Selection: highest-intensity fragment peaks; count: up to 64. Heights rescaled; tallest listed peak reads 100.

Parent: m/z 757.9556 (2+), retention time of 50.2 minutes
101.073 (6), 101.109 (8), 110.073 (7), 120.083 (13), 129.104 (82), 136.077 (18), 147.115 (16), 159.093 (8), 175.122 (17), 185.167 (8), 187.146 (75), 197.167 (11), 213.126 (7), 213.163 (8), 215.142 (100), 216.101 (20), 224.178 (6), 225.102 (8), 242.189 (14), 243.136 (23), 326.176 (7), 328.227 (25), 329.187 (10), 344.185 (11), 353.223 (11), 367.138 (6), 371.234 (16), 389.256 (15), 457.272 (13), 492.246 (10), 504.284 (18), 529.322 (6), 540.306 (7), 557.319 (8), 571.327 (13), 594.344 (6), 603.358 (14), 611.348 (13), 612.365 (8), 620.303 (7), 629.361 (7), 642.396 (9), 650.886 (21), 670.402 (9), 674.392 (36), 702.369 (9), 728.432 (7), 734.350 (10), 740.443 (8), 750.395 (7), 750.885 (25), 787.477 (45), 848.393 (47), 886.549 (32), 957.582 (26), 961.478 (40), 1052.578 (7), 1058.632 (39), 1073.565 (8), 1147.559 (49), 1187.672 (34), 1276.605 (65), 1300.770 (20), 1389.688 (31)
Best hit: TLLETAVIAVDNKK
Estimated confidence: 99%
Modifications: none
Molecular formula: C67H119N17O22
Theoretical neutral mass: 1513.8716 Da
Mass error: +16.6 ppm
Explained intensity: 56%
Backbone bonds with an ion: 11 of 13
From protein: Ribosomal silencing factor RsfS (rsfS, A0AB35FXC9)
Species: Leuconostoc gelidum
Ion assignments:
215.142 → b2
129.104 → y1-H2O
187.146 → a2
787.477 → y7
1058.632 → y10
674.392 → y6
1187.672 → y11
886.549 → y8
957.582 → y9
328.227 → b3
243.136 → internal LE
650.886 → y12++
1300.770 → y12
504.284 → y4
147.115 → y1
389.256 → y3
603.358 → y5
457.272 → b4
611.348 → b6-H2O
344.185 → internal LET
213.163 → internal VI
101.109 → imm. K
185.167 → internal VI-CO
326.176 → internal LET-H2O
728.432 → b7
629.361 → b6
540.306 → b5-H2O
594.344 → y11++

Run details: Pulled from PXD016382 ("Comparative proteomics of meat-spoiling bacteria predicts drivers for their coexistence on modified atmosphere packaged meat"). Experimental condition: material: bacterial cells; medium: meat simulation medium; time: exponential growth phase. Digestion was done with trypsin. The instrument was Q Exactive HF-X, and the fragmentation method was HCD.